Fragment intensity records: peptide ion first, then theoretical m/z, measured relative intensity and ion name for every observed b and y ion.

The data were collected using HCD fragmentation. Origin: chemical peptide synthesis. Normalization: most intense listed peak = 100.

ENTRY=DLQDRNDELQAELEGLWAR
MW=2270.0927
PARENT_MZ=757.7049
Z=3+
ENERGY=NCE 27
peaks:
175.119,15 (y1)
229.118,9 (b2)
246.156,18 (y2)
357.177,6 (b3)
366.195,2 (y6++)
422.737,4 (y7++)
432.235,36 (y3)
472.204,2 (b4)
493.712,22 (b8++)
522.777,2 (y9++)
545.319,12 (y4)
550.254,24 (b9++)
586.807,3 (y10++)
602.341,100 (y5)
614.284,43 (b10++)
628.305,7 (b5)
643.349,2 (y11++)
649.802,53 (b11++)
714.323,31 (b12++)
731.383,88 (y6)
742.348,4 (b6)
770.866,8 (b13++)
835.387,2 (b14++)
844.468,67 (y7)
857.375,10 (b7)
863.898,3 (b15++)
920.440,2 (b16++)
957.969,5 (y16++)
973.510,50 (y8)
986.417,61 (b8)
1013.479,3 (b17++)
1021.998,7 (y17++)
1044.547,63 (y9)
1099.501,52 (b9)
1172.606,18 (y10)
1227.560,25 (b10)
1298.597,10 (b11)
1427.640,11 (b12)
END

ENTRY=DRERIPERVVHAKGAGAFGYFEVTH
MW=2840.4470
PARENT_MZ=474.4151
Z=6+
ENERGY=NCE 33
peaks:
129.066,4 (y2++)
156.077,100 (y1)
257.124,55 (y2)
279.143,4 (b4++)
316.656,13 (y5++)
335.685,1 (b5++)
356.193,26 (y3)
448.733,2 (b7++)
463.257,5 (b11+++)
485.235,26 (y4)
486.936,2 (b12+++)
526.783,1 (b8++)
529.634,3 (b13+++)
548.641,4 (b14+++)
572.320,5 (b15+++)
576.318,3 (b9++)
591.327,9 (b16+++)
615.006,10 (b17+++)
632.304,12 (y5)
664.029,3 (b18+++)
683.036,18 (b19+++)
694.381,2 (b11++)
729.900,2 (b12++)
737.391,3 (b20+++)
END

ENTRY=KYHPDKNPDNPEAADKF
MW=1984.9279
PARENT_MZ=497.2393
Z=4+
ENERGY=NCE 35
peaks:
166.086,53 (y1)
215.116,3 (b3++)
276.145,6 (y5++)
292.166,14 (b2)
294.181,39 (y2)
321.156,3 (b5++)
365.845,17 (b9+++)
385.203,6 (b6++)
389.193,92 (y7++)
403.860,11 (b10+++)
409.208,25 (y3)
429.224,67 (b3)
436.211,8 (b11+++)
442.225,11 (b7++)
479.225,6 (b12+++)
480.245,33 (y4)
490.751,8 (b8++)
548.265,89 (b9++)
551.282,100 (y5)
605.286,61 (b10++)
641.304,8 (b5)
653.812,3 (b11++)
680.325,25 (y6)
718.334,8 (b12++)
777.378,42 (y7)
779.363,6 (y14++)
883.442,6 (b7)
END

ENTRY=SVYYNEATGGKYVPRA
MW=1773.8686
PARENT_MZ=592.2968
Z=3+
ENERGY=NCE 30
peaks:
187.108,39 (b2)
343.209,23 (y3)
350.171,8 (b3)
424.243,2 (y8++)
442.277,8 (y4)
474.767,5 (y9++)
510.285,11 (y10++)
574.807,11 (y11++)
605.341,12 (y5)
631.828,68 (y12++)
713.360,62 (y13++)
733.436,2 (y6)
790.457,4 (y7)
794.891,100 (y14++)
847.478,14 (y8)
948.526,13 (y9)
1019.563,9 (y10)
1148.606,4 (y11)
1262.649,4 (y12)
END

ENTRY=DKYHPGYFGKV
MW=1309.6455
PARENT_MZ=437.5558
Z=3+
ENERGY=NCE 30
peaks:
118.086,41 (y1)
244.129,10 (b2)
246.181,16 (y2)
272.629,16 (b4++)
303.203,11 (y3)
349.666,12 (b6++)
384.208,100 (y7++)
407.193,10 (b3)
431.198,8 (b7++)
450.271,15 (y4)
533.243,11 (b9++)
534.269,15 (y9++)
544.251,67 (b4)
597.291,9 (b10++)
613.334,9 (y5)
670.356,27 (y6)
767.409,47 (y7)
1008.457,10 (b8)
END

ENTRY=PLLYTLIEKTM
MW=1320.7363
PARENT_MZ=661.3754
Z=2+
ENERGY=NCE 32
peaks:
150.058,7 (y1)
211.144,100 (b2)
251.106,20 (y2)
324.228,44 (b3)
379.201,23 (y3)
487.292,10 (b4)
508.244,17 (y4)
586.850,5 (b10++)
588.339,8 (b5)
621.328,15 (y5)
701.423,14 (b6)
734.412,12 (y6)
814.507,6 (b7)
835.459,19 (y7)
943.550,6 (b8)
998.523,27 (y8)
1071.645,3 (b9)
1111.607,29 (y9)
1172.693,2 (b10)
1224.691,8 (y10)
END

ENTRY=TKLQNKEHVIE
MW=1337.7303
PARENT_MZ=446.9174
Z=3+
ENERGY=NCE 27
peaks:
148.060,54 (y1)
230.150,17 (b2)
261.145,33 (y2)
343.234,5 (b3)
360.213,8 (y3)
471.293,4 (b4)
490.270,68 (b8++)
497.272,2 (y4)
539.804,100 (b9++)
555.301,26 (y9++)
596.346,34 (b10++)
619.349,9 (y10++)
626.314,4 (y5)
754.409,2 (y6)
868.452,4 (y7)
END

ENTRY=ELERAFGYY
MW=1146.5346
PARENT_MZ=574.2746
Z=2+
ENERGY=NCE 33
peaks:
182.081,100 (y1)
243.134,4 (b2)
345.145,18 (y2)
528.278,8 (b4)
599.315,7 (b5)
746.383,13 (b6)
776.373,10 (y6)
803.405,81 (b7)
905.415,32 (y7)
966.468,50 (b8)
1018.499,4 (y8)
END

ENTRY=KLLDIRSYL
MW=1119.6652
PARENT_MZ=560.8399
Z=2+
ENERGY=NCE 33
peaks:
132.102,2 (y1)
242.186,10 (b2)
295.165,1 (y2)
355.270,4 (b3)
413.761,1 (b7++)
470.297,7 (b4)
495.293,3 (b8++)
538.298,9 (y4)
651.382,88 (y5)
766.409,41 (y6)
879.493,100 (y7)
989.578,2 (b8)
992.578,66 (y8)
END

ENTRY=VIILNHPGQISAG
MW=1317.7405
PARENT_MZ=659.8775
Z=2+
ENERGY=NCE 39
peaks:
147.076,20 (y2)
213.160,100 (b2)
234.108,9 (y3)
326.244,19 (b3)
439.328,3 (b4)
553.371,3 (b5)
629.325,30 (y7)
690.430,14 (b6)
766.384,5 (y8)
844.504,4 (b8)
880.427,5 (y9)
972.562,15 (b9)
993.511,5 (y10)
1085.647,2 (b10)
1106.595,9 (y11)
1219.679,1 (y12)
END